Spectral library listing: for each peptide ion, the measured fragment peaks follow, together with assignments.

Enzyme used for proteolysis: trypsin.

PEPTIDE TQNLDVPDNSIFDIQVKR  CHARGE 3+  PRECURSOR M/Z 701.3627
316.127 4
343.150 34
402.282 4 y3
414.226 5
440.205 4 b4-17
442.223 10
453.259 5 y7^2+
454.189 4
457.234 6 b4
509.226 5
530.334 4 y4
567.383 9
572.264 13 b5
576.257 5
644.418 4
667.030 7
671.328 13 b6
683.358 4
758.447 10 y6
811.507 5
818.341 5
824.415 4
905.519 22 y7
906.498 3
1152.513 13
1219.666 7 y10
1383.726 4
1414.722 6 y12-17
1431.751 100 y12
1513.794 5 y13-17
1530.822 17 y13
1645.850 25 y14
1758.937 14 y15
1843.887 6
1855.935 7 y16-17
1872.974 36 y16
1983.021 6 y17-18
2067.047 4
2084.045 26
2101.072 31
Estimated probability: 0.99